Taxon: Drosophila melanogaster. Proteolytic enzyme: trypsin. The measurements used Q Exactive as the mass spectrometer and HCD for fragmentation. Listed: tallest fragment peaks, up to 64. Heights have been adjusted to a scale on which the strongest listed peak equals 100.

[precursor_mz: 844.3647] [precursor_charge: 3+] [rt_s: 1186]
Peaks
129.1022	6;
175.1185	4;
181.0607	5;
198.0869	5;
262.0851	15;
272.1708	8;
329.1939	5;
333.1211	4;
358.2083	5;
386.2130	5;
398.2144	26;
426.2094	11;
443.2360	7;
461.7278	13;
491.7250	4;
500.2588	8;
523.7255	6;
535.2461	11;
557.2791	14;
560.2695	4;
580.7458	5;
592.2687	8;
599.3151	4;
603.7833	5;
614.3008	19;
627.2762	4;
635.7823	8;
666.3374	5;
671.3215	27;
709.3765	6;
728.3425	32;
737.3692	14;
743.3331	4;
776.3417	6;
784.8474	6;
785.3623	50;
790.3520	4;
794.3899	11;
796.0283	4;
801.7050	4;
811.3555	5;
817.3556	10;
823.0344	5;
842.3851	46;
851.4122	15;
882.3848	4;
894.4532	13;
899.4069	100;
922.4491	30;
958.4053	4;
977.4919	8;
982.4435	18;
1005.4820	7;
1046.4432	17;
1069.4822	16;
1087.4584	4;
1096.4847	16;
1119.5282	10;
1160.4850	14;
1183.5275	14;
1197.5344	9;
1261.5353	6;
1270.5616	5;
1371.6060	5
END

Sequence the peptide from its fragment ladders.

Taking the precursor at m/z 844.3647 with its charge of 3+, we get a neutral mass of 2530.072 Da.

y-ion ladder, read starting at the C-terminus, from H2O plus a proton (19.018):
y1 175.1185: +156.1007 = R
y2 272.1708: +97.0523 = P
y3 329.1939: +57.0231 = G
y4 386.2130: +57.0191 = G
y5 443.2360: +57.0230 = G
y6 500.2588: +57.0228 = G
y7 557.2791: +57.0203 = G
y8 614.3008: +57.0217 = G
y9 671.3215: +57.0207 = G
y10 728.3425: +57.0210 = G
y11 785.3623: +57.0198 = G
y12 842.3851: +57.0228 = G
y13 899.4069: +57.0218 = G
y14 1046.4432: +147.0363 = M(+15.99)
y15 1160.4850: +114.0418 = N
y16 1261.5353: +101.0503 = T
MH+ - last y ion: 1269.54 = unidentified residues

b ions in order from the N-terminus, measured from a proton (1.007):
b? 398.2144: +397.2071 = unidentified residues
b? 666.3374: +268.1230 = unidentified residues
b? 737.3692: +71.0318 = A
b? 794.3899: +57.0207 = G
b? 851.4122: +57.0223 = G
b? 922.4491: +71.0369 = A
b? 1069.4822: +147.0331 = M(+15.99)
b? 1183.5275: +114.0453 = N
b? 1270.5616: +87.0341 = S
b? 1371.6060: +101.0444 = T

Together the steps give <gap 397.2071><gap 268.1230>AGGAM(ox)NSTNM(ox)GGGGGGGGGGGPR, with each open stretch written as its mass.

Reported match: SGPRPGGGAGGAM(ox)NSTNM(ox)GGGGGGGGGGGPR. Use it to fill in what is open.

SGPR weighs 397.207, for the gap of 397.2071.
PGGG weighs 268.117, for the gap of 268.1230.
Peptide mass: 2530.079 Da (calculated).

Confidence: confident
Peak labels: 175.1185: y1; 272.1708: y2; 329.1939: y3; 386.2130: y4; 443.2360: y5; 500.2588: y6; 557.2791: y7; 614.3008: y8; 671.3215: y9; 728.3425: y10; 785.3623: y11; 842.3851: y12; 899.4069: y13; 1046.4432: y14; 523.7255: y14^2; 1160.4850: y15; 580.7458: y15^2; 1261.5353: y16; 398.2144: b4; 666.3374: b8; 737.3692: b9; 794.3899: b10; 851.4122: b11; 426.2094: b11^2; 922.4491: b12; 461.7278: b12^2; 1069.4822: b13; 535.2461: b13^2; 1183.5275: b14; 592.2687: b14^2; 1270.5616: b15; 635.7823: b15^2; 1371.6060: b16; 743.3331: b17^2; 882.3848: y13-17; 982.4435: y14-64; 491.7250: y14-64^2; 1096.4847: y15-64; 1197.5344: y16-64; 1005.4820: b13-64; 1119.5282: b14-64; 627.2762: b15-17^2; 709.3765: a9; 894.4532: a12; 823.0344: precursor-64^3; 262.0851: int M(ox)N; 333.1211: int AM(ox)N